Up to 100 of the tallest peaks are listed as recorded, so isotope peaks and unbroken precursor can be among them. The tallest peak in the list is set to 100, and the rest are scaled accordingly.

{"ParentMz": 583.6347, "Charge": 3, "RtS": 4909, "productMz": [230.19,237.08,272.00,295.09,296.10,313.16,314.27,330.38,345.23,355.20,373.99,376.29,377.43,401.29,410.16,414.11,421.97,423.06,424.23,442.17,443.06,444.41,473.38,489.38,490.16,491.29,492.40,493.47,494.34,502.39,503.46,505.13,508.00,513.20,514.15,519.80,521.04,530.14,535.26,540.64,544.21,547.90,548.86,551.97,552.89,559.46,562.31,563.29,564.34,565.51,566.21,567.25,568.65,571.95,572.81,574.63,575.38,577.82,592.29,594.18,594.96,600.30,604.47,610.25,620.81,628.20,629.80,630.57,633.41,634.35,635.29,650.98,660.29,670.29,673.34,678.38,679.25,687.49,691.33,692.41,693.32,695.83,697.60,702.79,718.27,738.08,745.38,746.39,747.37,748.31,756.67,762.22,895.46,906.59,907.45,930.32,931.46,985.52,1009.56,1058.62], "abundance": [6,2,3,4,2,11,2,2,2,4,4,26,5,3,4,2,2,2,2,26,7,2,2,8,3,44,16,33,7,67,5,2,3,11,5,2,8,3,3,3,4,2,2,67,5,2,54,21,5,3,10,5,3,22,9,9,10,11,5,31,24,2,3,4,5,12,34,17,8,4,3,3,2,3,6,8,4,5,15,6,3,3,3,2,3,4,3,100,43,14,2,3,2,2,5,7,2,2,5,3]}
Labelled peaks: 376.29 is y1 +K(tmt), 491.29 is y2 +D, 562.31 is y3 +A, 691.33 is y4 +E, 502.39 is y7^2 +PSQ, 746.39 is b5, 594.18 is b9^2, 629.80 is b10^2 +A, 673.34 is y4-H2O, 493.47 is y7-H2O^2, 678.38 is b11-H2O^2, 577.82 is parent-H2O^3, 377.43 is y1+i, 492.40 is y2+i, 563.29 is y3+i, 692.41 is y4+i, 747.37 is b5+i
Leading candidate: (tmt)-C(cam)GADIPSQEADK(tmt), probability 0.99
Error: +0.4 ppm
Matched intensity: 52%
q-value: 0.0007
Protein: Interferon-induced GTP-binding protein Mx2 (MX2, P20592)
Precursor neutral mass: 1747.882 Da
Order not shown by the fragments: C1-I5, P6-Q8

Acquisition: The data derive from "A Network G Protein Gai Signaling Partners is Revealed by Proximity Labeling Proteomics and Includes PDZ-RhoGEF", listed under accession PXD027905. Species sampled: Homo sapiens. The digestion used trypsin. Peptides were fragmented with CID and the spectra were recorded on Orbitrap Fusion. The fragment scans are low resolution (about ±0.5 m/z).